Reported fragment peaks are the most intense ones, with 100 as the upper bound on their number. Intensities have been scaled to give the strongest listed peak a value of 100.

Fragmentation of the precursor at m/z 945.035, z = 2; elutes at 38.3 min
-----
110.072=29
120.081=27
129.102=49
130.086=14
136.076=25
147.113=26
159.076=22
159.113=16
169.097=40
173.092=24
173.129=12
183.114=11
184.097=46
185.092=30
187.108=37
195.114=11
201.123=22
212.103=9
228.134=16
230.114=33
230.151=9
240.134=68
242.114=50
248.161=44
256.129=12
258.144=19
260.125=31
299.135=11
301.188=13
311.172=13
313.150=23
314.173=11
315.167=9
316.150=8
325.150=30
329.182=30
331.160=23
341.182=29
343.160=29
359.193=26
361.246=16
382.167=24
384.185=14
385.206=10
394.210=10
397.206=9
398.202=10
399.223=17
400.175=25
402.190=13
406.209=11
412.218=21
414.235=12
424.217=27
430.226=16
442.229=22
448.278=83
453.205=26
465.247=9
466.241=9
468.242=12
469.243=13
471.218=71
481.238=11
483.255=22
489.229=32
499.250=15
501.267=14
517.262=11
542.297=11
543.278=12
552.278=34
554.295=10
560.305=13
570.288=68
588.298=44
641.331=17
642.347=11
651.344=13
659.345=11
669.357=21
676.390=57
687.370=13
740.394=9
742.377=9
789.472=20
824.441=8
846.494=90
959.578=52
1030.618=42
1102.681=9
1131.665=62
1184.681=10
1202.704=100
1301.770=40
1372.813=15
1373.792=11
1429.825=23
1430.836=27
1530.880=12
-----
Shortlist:
1. VSATTGAVATALGLK[+100.0160]SLTK - 90%
Elemental formula: C82H145N21O29
Theoretical neutral mass: 1888.0517 Da
Cleavages seen: 17 of 18
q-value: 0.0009
From protein: Sideroflexin-3 (Sfxn3, Q91V61)
Species: Mus musculus
Residues whose order the peaks leave open: V1-S2
Matched peaks: 1202.704 is y11; 846.494 is y7; 448.278 is y4; 240.134 is b3-H2O; 570.288 is b7-H2O; 1131.665 is y10; 676.390 is y5; 959.578 is y8; 242.114 is internal SAT-H2O; 129.102 is y1-H2O; 248.161 is y2; 588.298 is b7; 1030.618 is y9; 169.097 is b2-H2O; 1301.770 is y12; 187.108 is b2; 230.114 is internal TGA; 260.125 is internal SAT; 329.182 is internal TGAV; 341.182 is b4-H2O; 1430.836 is y14 13C; 147.113 is y1; 359.193 is b4; 173.092 is internal AT; 331.160 is internal ATTG; 1429.825 is y14; 201.123 is internal SL; 442.229 is b5-H2O; 159.076 is internal SA; 669.357 is b8-H2O; 789.472 is y6; 258.144 is b3; 399.223 is internal GLK[+100.0160]; 361.246 is y3; 159.113 is a2; 228.134 is internal GAV; 499.250 is b6-H2O; 1372.813 is y13; 130.086 is y1-NH3; 560.305 is a7; 687.370 is b8; 173.129 is internal SL-CO; 1530.880 is y15; 183.114 is internal SL-H2O; 517.262 is b6; 1184.681 is y11-H2O; 230.151 is a3; 740.394 is b9-H2O; 212.103 is internal TGA-H2O; 316.150 is internal K[+100.0160]S

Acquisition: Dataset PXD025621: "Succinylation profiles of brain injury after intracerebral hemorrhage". Sample from Mus musculus. Recorded for this sample: strain: C57BL/6; material: brain tissue; treatment: sham (saline injection); time: 3 days after surgery; extract: succinyllysine-enriched peptides. The proteins were cleaved with trypsin. Spectra were recorded on Q Exactive HF using HCD fragmentation.